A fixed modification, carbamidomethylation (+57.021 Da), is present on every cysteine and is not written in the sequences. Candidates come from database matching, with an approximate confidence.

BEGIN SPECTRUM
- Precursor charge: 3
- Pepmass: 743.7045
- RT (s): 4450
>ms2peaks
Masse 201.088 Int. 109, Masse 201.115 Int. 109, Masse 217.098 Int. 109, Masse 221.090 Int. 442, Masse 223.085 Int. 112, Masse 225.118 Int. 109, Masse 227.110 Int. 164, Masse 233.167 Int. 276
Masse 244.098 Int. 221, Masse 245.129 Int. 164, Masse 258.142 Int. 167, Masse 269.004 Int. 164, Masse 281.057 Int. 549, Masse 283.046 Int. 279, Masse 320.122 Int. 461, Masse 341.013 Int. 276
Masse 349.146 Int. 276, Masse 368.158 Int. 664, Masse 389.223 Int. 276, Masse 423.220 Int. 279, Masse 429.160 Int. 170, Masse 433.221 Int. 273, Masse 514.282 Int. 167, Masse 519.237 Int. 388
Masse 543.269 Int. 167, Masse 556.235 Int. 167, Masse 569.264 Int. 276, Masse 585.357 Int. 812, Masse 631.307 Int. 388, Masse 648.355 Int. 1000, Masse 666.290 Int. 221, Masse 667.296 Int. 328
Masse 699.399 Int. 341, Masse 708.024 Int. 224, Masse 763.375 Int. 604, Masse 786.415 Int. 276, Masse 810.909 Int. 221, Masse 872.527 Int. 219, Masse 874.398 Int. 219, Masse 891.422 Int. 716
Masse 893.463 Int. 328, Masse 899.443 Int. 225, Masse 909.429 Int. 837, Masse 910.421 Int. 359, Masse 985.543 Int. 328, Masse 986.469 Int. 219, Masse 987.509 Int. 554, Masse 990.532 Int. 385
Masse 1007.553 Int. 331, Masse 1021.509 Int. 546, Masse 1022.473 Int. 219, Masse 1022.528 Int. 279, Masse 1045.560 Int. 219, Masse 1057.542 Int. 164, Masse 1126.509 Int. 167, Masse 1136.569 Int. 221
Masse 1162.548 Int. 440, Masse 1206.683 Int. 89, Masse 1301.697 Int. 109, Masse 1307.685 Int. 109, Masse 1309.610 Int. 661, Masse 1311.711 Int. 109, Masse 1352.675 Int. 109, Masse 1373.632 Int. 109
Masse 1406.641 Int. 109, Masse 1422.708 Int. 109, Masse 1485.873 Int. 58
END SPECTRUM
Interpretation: GYFIQPTIFGDVQDGMTIAR (prob. 90%)
Formula: C101H153N25O30S
Precursor error: -0.9 ppm
Backbone bonds with an ion: 9 of 19
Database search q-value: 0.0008
Assigned peaks:
221.090: b2
320.122: FGD internal
368.158: b3
631.307: PTIFGD internal
648.355: y6
763.375: y7
810.909: y15(2+)
874.398: y8-NH3
891.422: y8
1162.548: y11
1309.610: y12
1422.708: y13

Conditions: Derived from Oncorhynchus mykiss. The sample: material: posterior intestinal mucosa; treatment: Yersinia ruckeri biotype 1 (CSF007-82) bath exposure; time: 3 days post exposure; extract: FASP tryptic digest. The digest was prepared with trypsin. The instrument in this experiment was TripleTOF 5600.